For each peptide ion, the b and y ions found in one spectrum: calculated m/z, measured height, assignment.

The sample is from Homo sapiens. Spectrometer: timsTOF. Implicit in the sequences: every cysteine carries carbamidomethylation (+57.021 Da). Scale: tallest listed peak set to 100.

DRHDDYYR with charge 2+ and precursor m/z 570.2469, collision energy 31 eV
272.14 / 76 "b2";
338.18 / 100 "y2";
501.25 / 55 "y3";
524.22 / 33 "b4";
616.27 / 27 "y4";
639.25 / 77 "b5";
731.30 / 55 "y5";
802.31 / 79 "b6";
868.36 / 80 "y6";
965.37 / 37 "b7"

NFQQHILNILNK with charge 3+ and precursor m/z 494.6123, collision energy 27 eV
374.24 / 79 "y3";
601.37 / 34 "y5";
610.86 / 84 "y10++";
611.34 / 72 "b10++";
684.39 / 64 "y11++";
714.45 / 39 "y6";
827.53 / 100 "y7";
964.59 / 57 "y8";
995.51 / 95 "b8"

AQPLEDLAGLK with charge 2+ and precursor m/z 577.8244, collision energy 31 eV
200.10 / 18 "b2";
260.20 / 11 "y2";
317.22 / 12 "y3";
388.26 / 34 "y4";
501.34 / 38 "y5";
616.37 / 29 "y6";
745.41 / 21 "y7";
858.49 / 10 "y8";
895.45 / 14 "b9";
955.55 / 100 "y9";
1008.54 / 6 "b10"

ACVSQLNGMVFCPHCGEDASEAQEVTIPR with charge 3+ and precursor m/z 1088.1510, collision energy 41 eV
272.17 / 100 "y2";
331.14 / 33 "b3";
546.23 / 59 "b5";
659.32 / 17 "b6";
961.42 / 24 "b9";
1028.45 / 94 "y18++";
1101.98 / 54 "y19++";
1151.52 / 27 "y20++";
1217.04 / 20 "y21++";
1245.55 / 28 "y22++";
1302.57 / 74 "y23++";
1339.54 / 54 "b24++";
1423.14 / 23 "y25++"

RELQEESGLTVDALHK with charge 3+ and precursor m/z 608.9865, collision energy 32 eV
284.17 / 42 "y2";
286.15 / 24 "b2";
341.70 / 49 "y6++";
392.22 / 34 "y7++";
397.26 / 28 "y3";
399.24 / 23 "b3";
436.71 / 36 "b7++";
448.76 / 96 "y8++";
468.29 / 30 "y4";
527.29 / 100 "b4";
572.29 / 41 "b10++";
583.32 / 95 "y5";
585.31 / 31 "y11++";
656.34 / 49 "b5";
679.33 / 20 "b12++";
682.39 / 52 "y6";
770.40 / 9 "y14++";
783.44 / 67 "y7";
785.38 / 43 "b6";
839.92 / 28 "b15++";
872.41 / 15 "b7";
896.52 / 39 "y8";
929.43 / 45 "b8";
953.54 / 18 "y9";
1040.57 / 15 "y10";
1042.52 / 14 "b9";
1143.56 / 55 "b10";
1169.62 / 29 "y11"

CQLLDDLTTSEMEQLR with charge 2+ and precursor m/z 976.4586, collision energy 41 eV
288.20 / 50 "y2";
289.10 / 51 "b2";
402.18 / 100 "b3";
416.26 / 55 "y3";
515.26 / 73 "b4";
545.30 / 44 "y4";
630.29 / 89 "b5";
676.34 / 39 "y5";
745.32 / 43 "b6";
805.39 / 31 "y6";
858.40 / 71 "b7";
892.42 / 50 "y7";
959.45 / 54 "b8";
993.47 / 63 "y8";
1060.50 / 49 "b9";
1094.51 / 36 "y9";
1207.60 / 32 "y10";
1276.57 / 36 "b11";
1322.63 / 46 "y11";
1437.65 / 30 "y12";
1663.82 / 26 "y14"

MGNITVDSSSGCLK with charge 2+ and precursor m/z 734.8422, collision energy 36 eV
303.11 / 49 "b3";
416.20 / 20 "b4";
517.24 / 44 "b5";
616.31 / 69 "b6";
731.34 / 100 "b7";
853.37 / 42 "y8";
952.44 / 32 "y9";
1049.46 / 69 "b11";
1053.49 / 32 "y10";
1166.57 / 40 "y11";
1280.62 / 12 "y12"

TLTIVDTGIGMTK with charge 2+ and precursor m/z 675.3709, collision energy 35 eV
215.14 / 36 "b2";
248.16 / 15 "y2";
316.19 / 50 "b3";
379.20 / 39 "y3";
429.27 / 9 "b4";
436.22 / 52 "y4";
528.34 / 12 "b5";
549.31 / 12 "y5";
606.33 / 33 "y6";
643.37 / 12 "b6";
707.38 / 29 "y7";
744.41 / 7 "b7";
801.44 / 19 "b8";
822.40 / 100 "y8";
921.47 / 88 "y9";
971.54 / 15 "b10";
1034.56 / 50 "y10";
1135.60 / 61 "y11";
1248.69 / 8 "y12"

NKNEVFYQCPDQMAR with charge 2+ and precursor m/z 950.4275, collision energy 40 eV
505.26 / 53 "y4";
585.30 / 66 "b5";
717.33 / 100 "y6";
877.37 / 66 "y7";
1168.49 / 70 "y9";
1315.56 / 62 "y10"

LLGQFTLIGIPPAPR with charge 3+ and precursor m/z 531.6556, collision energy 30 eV
220.63 / 35 "y4++";
269.16 / 28 "y5++";
343.21 / 26 "y3";
412.26 / 18 "b4";
440.26 / 52 "y4";
537.31 / 100 "y5";
559.32 / 23 "b5";
591.36 / 20 "y11++";
650.40 / 12 "y6";
660.37 / 29 "b6";
707.42 / 22 "y7";
773.46 / 12 "b7";
820.50 / 8 "y8";
886.54 / 9 "b8";
943.56 / 22 "b9"

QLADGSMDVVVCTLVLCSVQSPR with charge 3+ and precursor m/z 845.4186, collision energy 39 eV
272.17 / 75 "y2";
359.20 / 58 "y3";
473.74 / 90 "y8++";
487.26 / 39 "y4";
586.33 / 52 "y5";
673.36 / 92 "y6";
703.31 / 78 "b7";
818.33 / 51 "b8";
833.39 / 44 "y7";
917.40 / 21 "b9";
946.48 / 100 "y8";
1016.47 / 26 "b10";
1045.55 / 27 "y9";
1115.54 / 18 "b11";
1489.70 / 37 "b14"

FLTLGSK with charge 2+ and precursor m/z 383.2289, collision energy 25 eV
261.16 / 21 "b2";
291.17 / 16 "y3";
404.25 / 35 "y4";
505.30 / 100 "y5";
618.38 / 47 "y6"